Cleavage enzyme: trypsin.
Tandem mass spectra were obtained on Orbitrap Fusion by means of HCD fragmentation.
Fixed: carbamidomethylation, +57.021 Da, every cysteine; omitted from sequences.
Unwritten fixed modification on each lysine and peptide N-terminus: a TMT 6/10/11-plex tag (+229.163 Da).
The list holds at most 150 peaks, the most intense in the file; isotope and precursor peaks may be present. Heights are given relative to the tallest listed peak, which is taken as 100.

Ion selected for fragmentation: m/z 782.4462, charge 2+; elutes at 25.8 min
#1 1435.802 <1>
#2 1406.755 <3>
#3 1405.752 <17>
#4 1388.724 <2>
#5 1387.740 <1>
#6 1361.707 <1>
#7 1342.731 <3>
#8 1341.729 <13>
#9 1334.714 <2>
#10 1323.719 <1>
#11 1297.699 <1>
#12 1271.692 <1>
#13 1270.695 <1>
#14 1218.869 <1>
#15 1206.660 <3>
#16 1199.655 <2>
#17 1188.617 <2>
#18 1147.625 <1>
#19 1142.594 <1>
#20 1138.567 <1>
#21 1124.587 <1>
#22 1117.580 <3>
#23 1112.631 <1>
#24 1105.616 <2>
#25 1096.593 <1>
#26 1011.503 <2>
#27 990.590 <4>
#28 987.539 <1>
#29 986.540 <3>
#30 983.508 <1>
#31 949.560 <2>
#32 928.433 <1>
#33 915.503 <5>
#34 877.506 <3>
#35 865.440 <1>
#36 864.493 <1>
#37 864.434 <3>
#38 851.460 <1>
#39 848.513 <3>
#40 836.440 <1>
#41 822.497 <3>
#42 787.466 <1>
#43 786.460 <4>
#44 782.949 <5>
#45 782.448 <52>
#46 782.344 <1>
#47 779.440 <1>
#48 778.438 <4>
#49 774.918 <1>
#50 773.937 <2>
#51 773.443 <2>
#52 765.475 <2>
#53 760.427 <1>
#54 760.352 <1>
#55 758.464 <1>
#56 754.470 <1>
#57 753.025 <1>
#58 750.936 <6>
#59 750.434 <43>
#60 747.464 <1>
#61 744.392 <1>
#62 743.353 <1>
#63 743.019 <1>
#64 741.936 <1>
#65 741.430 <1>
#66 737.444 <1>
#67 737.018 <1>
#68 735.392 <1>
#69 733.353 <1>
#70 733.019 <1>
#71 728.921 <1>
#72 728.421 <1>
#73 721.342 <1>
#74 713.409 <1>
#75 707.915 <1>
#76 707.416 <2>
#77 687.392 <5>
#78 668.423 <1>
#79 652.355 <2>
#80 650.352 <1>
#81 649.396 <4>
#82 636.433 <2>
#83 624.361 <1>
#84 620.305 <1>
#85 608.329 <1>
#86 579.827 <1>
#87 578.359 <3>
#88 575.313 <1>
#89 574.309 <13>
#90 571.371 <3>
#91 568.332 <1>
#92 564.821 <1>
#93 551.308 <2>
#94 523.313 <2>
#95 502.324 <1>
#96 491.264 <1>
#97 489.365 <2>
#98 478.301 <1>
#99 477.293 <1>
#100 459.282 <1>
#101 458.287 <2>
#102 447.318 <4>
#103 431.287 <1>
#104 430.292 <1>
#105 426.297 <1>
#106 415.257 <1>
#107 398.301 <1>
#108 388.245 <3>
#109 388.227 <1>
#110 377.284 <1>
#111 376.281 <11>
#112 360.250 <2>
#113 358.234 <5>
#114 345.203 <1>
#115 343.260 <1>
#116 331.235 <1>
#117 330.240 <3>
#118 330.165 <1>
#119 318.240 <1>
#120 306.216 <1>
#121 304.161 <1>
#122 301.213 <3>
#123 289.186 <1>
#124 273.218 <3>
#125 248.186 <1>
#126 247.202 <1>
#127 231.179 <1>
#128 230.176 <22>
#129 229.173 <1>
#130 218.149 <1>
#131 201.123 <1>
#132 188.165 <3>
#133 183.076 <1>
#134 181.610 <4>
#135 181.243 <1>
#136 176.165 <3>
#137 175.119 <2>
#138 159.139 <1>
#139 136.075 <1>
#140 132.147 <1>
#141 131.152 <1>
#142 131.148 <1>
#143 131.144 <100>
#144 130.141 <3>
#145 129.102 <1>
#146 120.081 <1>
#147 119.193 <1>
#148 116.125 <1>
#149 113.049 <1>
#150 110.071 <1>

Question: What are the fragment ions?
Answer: 376.281 -> y1 +K; 447.318 -> y2 +A; 578.359 -> y3 +M; 649.396 -> y4 +A; 778.438 -> y5 +E; 877.506 -> y6 +V; 990.590 -> y7 +L; 1105.616 -> y8 +D; 1206.660 -> y9 +T; 358.234 -> b1 +Q; 459.282 -> b2 +T; 574.309 -> b3 +D; 687.392 -> b4 +L; 786.460 -> b5 +V; 915.503 -> b6 +E; 986.540 -> b7 +A; 1117.580 -> b8 +M; 1188.617 -> b9 +A; 430.292 -> y2-NH3; 760.427 -> y5-H2O; 330.240 -> a1; 431.287 -> a2; 758.464 -> a5; 773.443 -> precursor-H2O 2+; 782.448 -> precursor 2+; 330.165 -> int TDL; 130.141 -> reporter ion; 131.144 -> reporter ion; 131.148 -> reporter ion; 131.152 -> reporter ion; 132.147 -> reporter ion isotope; 377.284 -> y1 isotope; 575.313 -> b3 isotope; 773.937 -> precursor-H2O 2+ isotope; 779.440 -> y5 isotope; 782.949 -> precursor 2+ isotope; 787.466 -> b5 isotope; 987.539 -> b7 isotope

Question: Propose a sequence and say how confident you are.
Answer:
  QTDLVEAMAK (confidence 0.99)

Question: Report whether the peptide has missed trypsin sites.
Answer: Zero missed sites.

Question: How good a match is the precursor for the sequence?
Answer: The calculated value is m/z 782.4445, and the resulting error is +2.2 ppm.

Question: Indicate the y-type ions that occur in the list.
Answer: y1, y2, y3, y4, y5, y6, y7, y8 and y9.

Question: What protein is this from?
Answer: 2-dehydro-3-deoxyphosphooctonate aldolase (kdsA, Q8XDE7), residues 121 to 130.